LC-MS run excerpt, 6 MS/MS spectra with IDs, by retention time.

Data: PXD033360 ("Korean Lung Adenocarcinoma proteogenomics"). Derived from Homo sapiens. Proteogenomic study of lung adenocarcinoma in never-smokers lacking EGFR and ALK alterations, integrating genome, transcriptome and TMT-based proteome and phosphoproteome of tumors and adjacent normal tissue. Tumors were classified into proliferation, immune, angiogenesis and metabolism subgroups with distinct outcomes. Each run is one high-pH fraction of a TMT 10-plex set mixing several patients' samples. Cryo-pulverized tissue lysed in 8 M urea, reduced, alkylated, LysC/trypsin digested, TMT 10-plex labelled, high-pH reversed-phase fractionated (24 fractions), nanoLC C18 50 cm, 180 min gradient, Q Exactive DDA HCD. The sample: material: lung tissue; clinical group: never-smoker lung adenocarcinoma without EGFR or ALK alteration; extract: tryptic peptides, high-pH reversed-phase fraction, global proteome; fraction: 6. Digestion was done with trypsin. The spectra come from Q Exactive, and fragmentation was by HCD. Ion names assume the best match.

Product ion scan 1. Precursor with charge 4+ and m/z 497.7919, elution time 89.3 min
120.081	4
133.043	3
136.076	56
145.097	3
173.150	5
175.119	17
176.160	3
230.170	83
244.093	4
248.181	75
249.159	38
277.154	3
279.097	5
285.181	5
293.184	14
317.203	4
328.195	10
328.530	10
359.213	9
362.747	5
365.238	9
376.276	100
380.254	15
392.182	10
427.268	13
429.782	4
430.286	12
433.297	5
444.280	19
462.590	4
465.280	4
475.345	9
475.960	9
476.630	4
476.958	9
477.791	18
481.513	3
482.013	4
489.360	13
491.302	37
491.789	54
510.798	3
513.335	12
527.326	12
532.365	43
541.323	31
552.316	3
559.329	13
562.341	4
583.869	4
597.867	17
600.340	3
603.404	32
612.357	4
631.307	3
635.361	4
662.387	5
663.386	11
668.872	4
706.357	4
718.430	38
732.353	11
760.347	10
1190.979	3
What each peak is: 376.276 (y1 +K(tmt)) | 491.302 (y2 +D) | 562.341 (y3 +A) | 663.386 (y4 +T) | 362.747 (b2++ +(tmt)-HK(tmt)) | 427.268 (b3++ +E) | 285.181 (b3+++) | 491.789 (b4++ +E) | 328.195 (b4+++) | 541.323 (b5++ +V) | 597.867 (b6++ +L) | 662.387 (b7++ +E) | 230.170 (tag ion) | 328.530 (b4+++ isotope)
Sequences that fit:
  (tmt)-HK(tmt)EEVLETADK(tmt) selected as M+2, confident, 99%
Monoisotopic mass: 1985.1402 Da; Protein match: Centrosomal protein of 135 kDa (CEP135, Q66GS9); Location: 332-342

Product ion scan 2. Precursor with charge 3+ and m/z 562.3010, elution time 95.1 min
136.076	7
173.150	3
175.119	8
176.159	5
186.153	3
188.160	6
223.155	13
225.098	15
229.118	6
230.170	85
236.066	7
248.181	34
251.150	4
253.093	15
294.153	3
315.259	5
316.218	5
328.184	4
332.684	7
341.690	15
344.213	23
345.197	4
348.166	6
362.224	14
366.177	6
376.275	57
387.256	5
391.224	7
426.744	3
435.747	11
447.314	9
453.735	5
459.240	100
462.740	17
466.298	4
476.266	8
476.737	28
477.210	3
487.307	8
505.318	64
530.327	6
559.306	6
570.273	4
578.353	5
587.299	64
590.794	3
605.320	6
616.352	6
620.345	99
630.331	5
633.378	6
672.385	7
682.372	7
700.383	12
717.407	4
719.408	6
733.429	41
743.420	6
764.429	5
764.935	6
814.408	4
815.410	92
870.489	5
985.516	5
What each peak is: 376.275 (y1 +K(tmt)) | 505.318 (y2 +E) | 620.345 (y3 +D) | 733.429 (y4 +I) | 870.489 (y5 +H) | 435.747 (y5++) | 985.516 (y6 +D) | 344.213 (b1 +(tmt)-N) | 459.240 (b2 +N(deam)) | 587.299 (b3 +Q) | 700.383 (b4 +I) | 815.410 (b5 +D) | 476.737 (b6++ +H) | 590.794 (b8++ +ID) | 487.307 (y2-H2O) | 426.744 (y5-H2O++) | 605.320 (y8-NH3++) | 570.273 (b3-NH3) | 682.372 (b4-H2O) | 316.218 (a1) | 559.306 (a3) | 672.385 (a4) | 223.155 (internal HI-CO) | 225.098 (internal DH-CO) | 229.118 (internal ID) | 251.150 (internal HI) | 253.093 (internal DH) | 366.177 (internal IDH) | 230.170 (tag ion)
Sequences that fit:
  (tmt)-NN(deam)QIDHIDEK(tmt), fairly confident, 90%
  (tmt)-N(deam)NQIDHIDEK(tmt), doubtful, 5%
The site of the modification is ambiguous.
Monoisotopic mass: 1683.8834 Da; Protein match: Lumican (LUM, P51884); Location: 75-84

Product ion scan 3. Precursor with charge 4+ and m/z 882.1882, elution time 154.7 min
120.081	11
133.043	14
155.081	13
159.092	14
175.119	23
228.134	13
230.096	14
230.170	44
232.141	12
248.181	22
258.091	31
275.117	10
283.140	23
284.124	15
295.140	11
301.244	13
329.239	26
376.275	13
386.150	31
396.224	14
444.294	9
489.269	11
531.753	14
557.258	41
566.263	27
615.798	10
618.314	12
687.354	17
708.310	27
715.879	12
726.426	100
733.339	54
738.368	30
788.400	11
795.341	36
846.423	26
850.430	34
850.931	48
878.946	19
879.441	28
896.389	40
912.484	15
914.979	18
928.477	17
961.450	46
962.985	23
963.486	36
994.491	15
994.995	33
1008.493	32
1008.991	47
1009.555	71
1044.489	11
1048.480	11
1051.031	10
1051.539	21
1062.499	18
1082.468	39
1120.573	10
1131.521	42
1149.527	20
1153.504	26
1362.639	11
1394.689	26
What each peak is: 175.119 (y1 +R) | 232.141 (y2 +G) | 444.294 (y4 +LV) | 726.426 (y7 +PGQ) | 912.484 (y9 +GE) | 1394.689 (y13) | 329.239 (b1 +(tmt)-V) | 687.354 (b4 +NED) | 788.400 (b5 +T) | 1048.480 (b7 +ME) | 715.879 (b10++ +LIR) | 850.430 (b13++ +GPD) | 878.946 (b14++ +G) | 928.477 (b15++ +V) | 1008.493 (b16++ +C(cam)) | 1120.573 (y11-NH3) | 961.450 (y18-NH3++) | 301.244 (a1) | 283.140 (internal QPG) | 284.124 (internal PGE) | 386.150 (internal PC(cam)Q) | 396.224 (internal PGQL) | 133.043 (Imm-C(cam)) | 230.170 (tag ion) | 850.931 (b13++ isotope) | 879.441 (b14++ isotope) | 1008.991 (b16++ isotope)
Sequences that fit:
  (tmt)-VNEDTMELIRGPDGVC(cam)IPC(cam)QPGEPGQLVGR selected as M+3, confident, 98%
Monoisotopic mass: 3521.7268 Da; Protein match: Long-chain fatty acid transport protein 4 (SLC27A4, Q6P1M0); Location: 421-450

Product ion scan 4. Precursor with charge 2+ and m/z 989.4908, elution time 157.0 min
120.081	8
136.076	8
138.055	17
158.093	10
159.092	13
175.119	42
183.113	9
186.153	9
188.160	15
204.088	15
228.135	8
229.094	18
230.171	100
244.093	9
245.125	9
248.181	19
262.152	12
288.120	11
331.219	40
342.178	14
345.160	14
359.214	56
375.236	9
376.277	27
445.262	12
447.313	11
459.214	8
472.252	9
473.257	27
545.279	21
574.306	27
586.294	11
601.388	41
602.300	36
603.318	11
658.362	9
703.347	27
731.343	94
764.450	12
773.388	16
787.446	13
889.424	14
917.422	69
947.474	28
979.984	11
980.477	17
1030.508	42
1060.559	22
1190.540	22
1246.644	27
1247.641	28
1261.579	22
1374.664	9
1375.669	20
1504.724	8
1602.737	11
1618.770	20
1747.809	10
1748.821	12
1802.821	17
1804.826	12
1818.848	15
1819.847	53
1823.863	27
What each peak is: 175.119 (y1 +R) | 262.152 (y2 +S) | 375.236 (y3 +I) | 603.318 (y5 +NN) | 787.446 (y7 +AI) | 947.474 (y8 +C(cam)) | 1060.559 (y9 +I) | 1246.644 (y10 +W) | 1504.724 (y12 +EE) | 1618.770 (y13 +N) | 359.214 (b1 +(tmt)-E) | 473.257 (b2 +N) | 602.300 (b3 +E) | 731.343 (b4 +E) | 917.422 (b5 +W) | 1030.508 (b6 +I) | 1190.540 (b7 +C(cam)) | 1261.579 (b8 +A) | 1374.664 (b9 +I) | 1602.737 (b11 +NN) | 158.093 (y1-NH3) | 245.125 (y2-NH3) | 472.252 (y4-NH3) | 586.294 (y5-NH3) | 331.219 (a1) | 445.262 (a2) | 574.306 (a3) | 703.347 (a4) | 889.424 (a5) | 979.984 (prec-H2O++) | 980.477 (prec-NH3++) | 228.135 (internal IN) | 229.094 (internal NN) | 244.093 (internal NE) | 342.178 (internal INN) | 345.160 (internal IC(cam)A) | 159.092 (Imm-W) | 230.171 (tag ion) | 1247.641 (y10 isotope) | 1375.669 (b9 isotope)
Sequences that fit:
  (tmt)-ENEEWIC(cam)AINNISR selected as M+1, confident, 99%
Monoisotopic mass: 1975.9625 Da; Protein match: DCC-interacting protein 13-beta (APPL2, Q8NEU8); Location: 362-375

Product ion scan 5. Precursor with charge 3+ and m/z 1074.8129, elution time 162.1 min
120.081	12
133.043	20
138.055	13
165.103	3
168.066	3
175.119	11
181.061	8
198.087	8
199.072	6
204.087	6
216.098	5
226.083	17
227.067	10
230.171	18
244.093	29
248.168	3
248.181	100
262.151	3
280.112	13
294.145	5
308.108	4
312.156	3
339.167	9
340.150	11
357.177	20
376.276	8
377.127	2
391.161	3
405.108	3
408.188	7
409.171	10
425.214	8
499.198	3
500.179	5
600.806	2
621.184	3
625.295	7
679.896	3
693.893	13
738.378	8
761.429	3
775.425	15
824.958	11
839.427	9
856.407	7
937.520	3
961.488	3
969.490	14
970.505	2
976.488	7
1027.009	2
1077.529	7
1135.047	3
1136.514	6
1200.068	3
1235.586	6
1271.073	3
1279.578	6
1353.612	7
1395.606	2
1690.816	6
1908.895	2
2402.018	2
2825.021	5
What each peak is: 175.119 (y1 +R) | 262.151 (y2 +S) | 425.214 (y3 +Y) | 625.295 (y5 +AE) | 738.378 (y6 +L) | 839.427 (y7 +T) | 976.488 (y8 +H) | 1136.514 (y9 +C(cam)) | 1235.586 (y10 +V) | 1395.606 (y11 +C(cam)) | 408.188 (y3-NH3) | 1690.816 (y14-H2O) | 120.081 (Imm-F) | 133.043 (Imm-C(cam)) | 230.171 (tag ion)
Sequences that fit:
  (tmt)-QDLC(cam)FC(cam)EDTDLLSC(cam)VC(cam)HTLAEYSR selected as M+1, fairly confident, 90%
Monoisotopic mass: 3220.4136 Da; Protein match: Mucin-5AC (MUC5AC, P98088); Location: 293-316

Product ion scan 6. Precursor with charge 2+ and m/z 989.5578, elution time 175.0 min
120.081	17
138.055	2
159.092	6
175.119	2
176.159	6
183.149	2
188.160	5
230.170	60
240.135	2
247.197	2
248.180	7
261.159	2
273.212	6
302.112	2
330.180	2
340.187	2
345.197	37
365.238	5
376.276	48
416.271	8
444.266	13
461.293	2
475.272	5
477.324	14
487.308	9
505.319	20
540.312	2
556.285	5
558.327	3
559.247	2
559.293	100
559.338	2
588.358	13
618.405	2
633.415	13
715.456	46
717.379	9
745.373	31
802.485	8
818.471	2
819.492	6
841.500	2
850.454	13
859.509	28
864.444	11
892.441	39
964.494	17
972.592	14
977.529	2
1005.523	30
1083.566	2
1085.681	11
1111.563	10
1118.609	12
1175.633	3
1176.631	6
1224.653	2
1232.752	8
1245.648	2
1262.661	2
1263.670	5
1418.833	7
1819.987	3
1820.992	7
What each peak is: 376.276 (y1 +K(tmt)) | 505.319 (y2 +E) | 618.405 (y3 +I) | 715.456 (y4 +P) | 802.485 (y5 +S) | 859.509 (y6 +G) | 972.592 (y7 +L) | 1085.681 (y8 +L) | 1232.752 (y9 +F) | 1418.833 (y10 +W) | 345.197 (b1 +(tmt)-D) | 444.266 (b2 +V) | 559.293 (b3 +D) | 745.373 (b4 +W) | 892.441 (b5 +F) | 1005.523 (b6 +L) | 1118.609 (b7 +L) | 1175.633 (b8 +G) | 1262.661 (b9 +S) | 487.308 (y2-H2O) | 841.500 (y6-H2O) | 416.271 (a2) | 717.379 (a4) | 864.444 (a5) | 977.529 (a6) | 261.159 (internal FL) | 302.112 (internal DW) | 340.187 (internal PIE) | 120.081 (Imm-F) | 159.092 (Imm-W) | 230.170 (tag ion) | 1176.631 (b8 isotope) | 1263.670 (b9 isotope)
Sequences that fit:
  (tmt)-DVDWFLLGSPIEK(tmt) selected as M+1, confident, 99%
Monoisotopic mass: 1976.1025 Da; Protein match: Gastrokine-2 (GKN2, Q86XP6); Location: 129-141